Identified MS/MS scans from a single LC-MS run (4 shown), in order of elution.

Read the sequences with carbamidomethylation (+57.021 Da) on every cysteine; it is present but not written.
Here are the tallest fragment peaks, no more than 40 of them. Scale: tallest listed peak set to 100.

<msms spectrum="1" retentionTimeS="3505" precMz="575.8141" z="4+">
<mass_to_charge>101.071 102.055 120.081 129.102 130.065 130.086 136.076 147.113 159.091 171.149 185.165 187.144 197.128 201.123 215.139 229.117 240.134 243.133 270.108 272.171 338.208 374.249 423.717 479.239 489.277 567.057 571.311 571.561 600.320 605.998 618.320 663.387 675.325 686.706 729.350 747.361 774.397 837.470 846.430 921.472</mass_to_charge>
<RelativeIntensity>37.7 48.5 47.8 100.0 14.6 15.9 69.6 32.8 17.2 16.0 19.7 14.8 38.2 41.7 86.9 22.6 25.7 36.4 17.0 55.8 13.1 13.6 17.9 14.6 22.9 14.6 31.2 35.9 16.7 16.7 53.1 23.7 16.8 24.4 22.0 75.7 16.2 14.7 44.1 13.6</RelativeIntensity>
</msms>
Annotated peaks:
Imm-Q 101.071
a1 102.055
y1-H2O 129.102
y1-NH3 130.086
y1 147.113
y2-NH3 201.123
a2 215.139
int(VE) 229.117
b2 243.133
b3-H2O 338.208
y3 374.249
y7^2 423.717
y8-NH3^2 479.239
y4 489.277
p-H2O^4 571.311
p-NH3^4 571.561
y15^3 605.998
y5 618.320
y17^3 686.706
y6-H2O 729.350
y6 747.361
b7-H2O 837.470
y7 846.430
Possible identities:
1) ELLEKIEKETLQVEEDRAK (probable, 90%)
Calculated monoisotopic mass: 2299.2271 Da; Error: +0.1 ppm; Organism: Homo sapiens

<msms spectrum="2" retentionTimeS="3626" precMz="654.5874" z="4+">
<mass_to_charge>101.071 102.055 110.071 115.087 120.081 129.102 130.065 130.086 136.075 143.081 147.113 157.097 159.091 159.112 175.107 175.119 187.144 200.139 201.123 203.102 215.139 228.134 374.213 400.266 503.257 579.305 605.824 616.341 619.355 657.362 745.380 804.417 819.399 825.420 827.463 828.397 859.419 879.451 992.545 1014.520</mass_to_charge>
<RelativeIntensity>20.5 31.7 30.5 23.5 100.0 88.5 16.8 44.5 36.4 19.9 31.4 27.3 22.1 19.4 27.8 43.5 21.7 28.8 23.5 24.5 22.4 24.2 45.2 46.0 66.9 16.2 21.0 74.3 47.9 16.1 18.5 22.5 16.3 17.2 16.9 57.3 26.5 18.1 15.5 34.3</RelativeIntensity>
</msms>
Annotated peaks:
Imm-Q 101.071
Imm-E 102.055
a2 115.087
b2 143.081
y1 175.119
y3 374.213
y4 503.257
b12-H2O^2 605.824
y5 616.341
y6 745.380
y7 859.419
b10 1014.520
Possible identities:
1) AATELREATALTIAETNNELEAQR (probable, 90%)
Calculated monoisotopic mass: 2614.3198 Da; Error: +0.3 ppm; Organism: Homo sapiens

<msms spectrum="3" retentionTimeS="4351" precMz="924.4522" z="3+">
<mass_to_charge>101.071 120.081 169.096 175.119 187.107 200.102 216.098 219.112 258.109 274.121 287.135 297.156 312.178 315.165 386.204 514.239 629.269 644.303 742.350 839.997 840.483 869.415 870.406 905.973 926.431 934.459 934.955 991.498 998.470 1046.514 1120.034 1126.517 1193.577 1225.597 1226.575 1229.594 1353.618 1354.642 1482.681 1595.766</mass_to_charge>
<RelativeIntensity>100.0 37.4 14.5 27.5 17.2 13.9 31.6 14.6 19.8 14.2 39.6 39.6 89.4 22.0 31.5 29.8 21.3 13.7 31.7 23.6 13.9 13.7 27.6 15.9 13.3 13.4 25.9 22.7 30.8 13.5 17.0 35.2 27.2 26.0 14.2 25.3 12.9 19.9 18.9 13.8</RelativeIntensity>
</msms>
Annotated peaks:
Imm-Q 101.071
Imm-F 120.081
b2-H2O 169.096
y1 175.119
b2 187.107
int(QA) 200.102
int(SQ) 216.098
int(AF) 219.112
int(EQ) 258.109
int(LC) 274.121
int(SQA) 287.135
b3-H2O 297.156
y2 312.178
b3 315.165
b4 386.204
y4 514.239
y5 629.269
b6-H2O 644.303
y6 742.350
y7 870.406
y15-NH3^2 926.431
y15^2 934.955
y16^2 991.498
y8 998.470
y17-H2O^2 1046.514
y18^2 1120.034
y9 1126.517
y19^2 1193.577
y10 1225.597
y11 1354.642
y12 1482.681
y13 1595.766
Possible identities:
1) VSQAFEQLCLLQEVQQQLN(deam)SDHR (secure, 99%)
Calculated monoisotopic mass: 2770.3344 Da; Error: +0.1 ppm; Organism: Homo sapiens

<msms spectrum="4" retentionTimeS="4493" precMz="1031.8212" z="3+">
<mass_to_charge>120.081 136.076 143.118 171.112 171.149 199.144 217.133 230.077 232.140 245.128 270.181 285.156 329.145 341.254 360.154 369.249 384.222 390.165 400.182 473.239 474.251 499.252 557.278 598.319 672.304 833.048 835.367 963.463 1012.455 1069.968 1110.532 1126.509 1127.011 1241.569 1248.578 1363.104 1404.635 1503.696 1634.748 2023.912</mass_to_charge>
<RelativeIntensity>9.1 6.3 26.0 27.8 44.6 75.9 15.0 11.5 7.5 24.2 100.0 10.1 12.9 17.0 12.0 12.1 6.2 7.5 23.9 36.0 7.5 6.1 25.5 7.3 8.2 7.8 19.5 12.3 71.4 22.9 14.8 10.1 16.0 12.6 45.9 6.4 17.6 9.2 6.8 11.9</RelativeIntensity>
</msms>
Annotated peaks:
Imm-F 120.081
Imm-Y 136.076
int(VA-CO) 143.118
int(VA) 171.112
a2 171.149
b2 199.144
int(PF-CO) 217.133
int(ND) 230.077
y2 232.140
int(PF) 245.128
b3 270.181
int(AVN) 285.156
int(VND) 329.145
a4 341.254
int(DPF) 360.154
b4 369.249
int(VAVN) 384.222
int(PEY) 390.165
int(AVND) 400.182
int(DPFI) 473.239
y5 557.278
b6 598.319
y6 672.304
y7 835.367
y8 963.463
y16^2 1012.455
y17^2 1069.968
y9 1110.532
y18^2 1126.509
y18^2 iso1 1127.011
y10 1241.569
y20^2 1248.578
y22^2 1363.104
y11 1404.635
y12 1503.696
y13 1634.748
y16 2023.912
Possible identities:
1) VVAVNDPFIDPEYMVYMFKYDSTHGR (secure, 99%)
Calculated monoisotopic mass: 3092.4412 Da; Error: +0.2 ppm; Organism: Homo sapiens

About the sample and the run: Derived from Homo sapiens. The sample: material: ejaculated spermatozoa. Digestion enzyme: trypsin. These are HCD spectra.